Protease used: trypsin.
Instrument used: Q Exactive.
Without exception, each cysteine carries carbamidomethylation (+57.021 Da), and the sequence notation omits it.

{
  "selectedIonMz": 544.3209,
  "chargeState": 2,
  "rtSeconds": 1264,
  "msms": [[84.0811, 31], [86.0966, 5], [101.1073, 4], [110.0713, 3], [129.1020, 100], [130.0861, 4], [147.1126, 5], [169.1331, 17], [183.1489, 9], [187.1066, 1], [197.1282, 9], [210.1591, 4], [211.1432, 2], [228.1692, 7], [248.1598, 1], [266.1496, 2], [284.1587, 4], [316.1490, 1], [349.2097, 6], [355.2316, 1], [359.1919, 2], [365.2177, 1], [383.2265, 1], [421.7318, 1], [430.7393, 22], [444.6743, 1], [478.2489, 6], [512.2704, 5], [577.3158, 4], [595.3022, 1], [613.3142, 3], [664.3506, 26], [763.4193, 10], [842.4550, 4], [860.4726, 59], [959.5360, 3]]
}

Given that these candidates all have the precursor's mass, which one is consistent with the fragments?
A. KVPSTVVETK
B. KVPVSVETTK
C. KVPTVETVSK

B fits best. Matching the b and y ions to the spectrum gives 7 for A, 11 for B and 6 for C.

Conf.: very strong, 99%
Annotated peaks:
| m/z | ion |
|---|---|
| 129.10 | y1-H2O |
| 860.47 | y8 |
| 84.08 | imm. K-NH3 |
| 664.35 | y6 |
| 430.74 | y8²⁺ |
| 169.13 | VP-CO internal |
| 763.42 | y7 |
| 197.13 | VP internal |
| 228.17 | b2 |
| 478.25 | y4 |
| 349.21 | y3 |
| 512.27 | PVSVE internal |
| 147.11 | y1 |
| 101.11 | a1 |
| 130.09 | y1-NH3 |
| 284.16 | PVS internal |
| 577.32 | y5 |
| 842.46 | y8-H2O |
| 210.16 | b2-H2O |
| 613.31 | PVSVET internal |
| 959.54 | y9 |
| 266.15 | PVS-H2O internal |
| 211.14 | b2-NH3 |
| 421.73 | y8-H2O²⁺ |
| 248.16 | y2 |
| 316.15 | SVE internal |
| 383.23 | VPVS internal |
| 187.11 | VS internal |